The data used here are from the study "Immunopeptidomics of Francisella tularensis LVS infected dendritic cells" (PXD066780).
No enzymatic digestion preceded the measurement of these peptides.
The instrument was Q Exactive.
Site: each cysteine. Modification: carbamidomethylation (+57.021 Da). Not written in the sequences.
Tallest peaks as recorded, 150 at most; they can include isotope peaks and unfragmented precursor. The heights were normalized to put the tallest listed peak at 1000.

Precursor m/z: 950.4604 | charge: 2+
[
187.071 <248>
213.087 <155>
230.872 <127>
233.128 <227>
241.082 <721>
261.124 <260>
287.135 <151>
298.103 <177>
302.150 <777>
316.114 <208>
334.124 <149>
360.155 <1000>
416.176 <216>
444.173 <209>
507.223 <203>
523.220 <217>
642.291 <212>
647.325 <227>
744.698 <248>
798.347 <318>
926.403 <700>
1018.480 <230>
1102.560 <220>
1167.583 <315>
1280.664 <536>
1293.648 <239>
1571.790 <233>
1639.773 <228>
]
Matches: {"YPFDFQGAKIITGQEEG": "probable, 90%"}
Mass error: +0.6 ppm; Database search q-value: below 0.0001; Species: Mus musculus; Order not fixed by the main ion series: Y1-P2, F3-D4, F5-Q6, G7-A8, K9-I10, T12-Q14, E15-G17
Matched peaks: y2-H2O+ at 187.071 | a2+ at 233.128 | b2+ at 261.124 | internal TGQ at 287.135 | y3-H2O+ at 316.114 | y3+ at 334.124 | internal PFD at 360.155 | internal TGQE at 416.176 | y4-H2O+ at 444.173 | internal PFDF at 507.223 | b4+ at 523.220 | b6+ at 798.347 | b8+ at 926.403 | y11+ at 1102.560 | b10+ at 1167.583 | b11+ at 1280.664